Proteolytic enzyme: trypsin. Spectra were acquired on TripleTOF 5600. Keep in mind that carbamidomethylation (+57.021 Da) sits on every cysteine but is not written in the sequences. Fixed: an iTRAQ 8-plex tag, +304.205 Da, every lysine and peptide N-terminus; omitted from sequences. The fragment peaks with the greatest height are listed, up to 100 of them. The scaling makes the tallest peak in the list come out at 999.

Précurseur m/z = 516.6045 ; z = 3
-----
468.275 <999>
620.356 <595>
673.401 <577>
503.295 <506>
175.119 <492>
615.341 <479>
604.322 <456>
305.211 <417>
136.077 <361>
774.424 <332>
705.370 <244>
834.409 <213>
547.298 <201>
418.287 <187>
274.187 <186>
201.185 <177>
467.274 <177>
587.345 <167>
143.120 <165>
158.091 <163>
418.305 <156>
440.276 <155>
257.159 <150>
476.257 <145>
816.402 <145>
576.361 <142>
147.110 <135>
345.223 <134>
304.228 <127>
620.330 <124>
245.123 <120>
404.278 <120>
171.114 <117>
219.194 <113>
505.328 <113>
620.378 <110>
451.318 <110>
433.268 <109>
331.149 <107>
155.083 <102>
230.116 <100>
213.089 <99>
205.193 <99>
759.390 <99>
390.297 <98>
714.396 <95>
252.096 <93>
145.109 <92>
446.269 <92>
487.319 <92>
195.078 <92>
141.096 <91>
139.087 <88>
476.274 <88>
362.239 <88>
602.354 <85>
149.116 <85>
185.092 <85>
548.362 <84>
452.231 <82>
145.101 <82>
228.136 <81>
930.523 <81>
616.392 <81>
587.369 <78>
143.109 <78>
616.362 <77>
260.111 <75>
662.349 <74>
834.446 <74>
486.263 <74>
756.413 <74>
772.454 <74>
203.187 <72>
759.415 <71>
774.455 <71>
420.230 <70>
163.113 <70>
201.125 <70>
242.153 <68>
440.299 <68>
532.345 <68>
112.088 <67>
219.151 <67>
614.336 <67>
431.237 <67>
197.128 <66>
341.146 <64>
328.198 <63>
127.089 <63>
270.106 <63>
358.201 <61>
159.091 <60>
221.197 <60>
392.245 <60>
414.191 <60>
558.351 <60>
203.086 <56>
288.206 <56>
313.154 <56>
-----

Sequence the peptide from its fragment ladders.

Precursor: m/z 516.6045; charge: 3+; neutral mass: 1546.792 Da.

From a start of water plus a proton (19.018), the y ions read from the C-terminal end:
y1 175.119: +156.101 = R
y2 274.187: +99.068 = V
y3 345.223: +71.036 = A
y4 476.257: +131.034 = M
y5 547.298: +71.041 = A
y6 604.322: +57.024 = G
y7 705.370: +101.048 = T
y8 834.409: +129.039 = E
Difference between MH+ and the last y ion: 713.39 = an open gap

From a start of one proton (1.007), the b ions read from the N-terminal end:
b1 468.275: +467.268 = Y with the terminal +304.21
b2 615.341: +147.066 = F

From b 615.341, y 834.409 and the neutral mass: 99.06 = V

This spectrum was matched to YFVETGAMAVR, which has a computed mass of 1546.812 Da.

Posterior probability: 99%
Peak identities:
112.088: imm(R-NH3)
136.077: imm(Y)
158.091: y1-NH3
175.119: y1
257.159: y2-NH3
274.187: y2
305.211: tag ion
328.198: y3-NH3
345.223: y3
440.276: a1
468.275: b1
476.257: y4
547.298: y5
587.345: a2
604.322: y6
615.341: b2
705.370: y7
816.402: y8-H2O
834.409: y8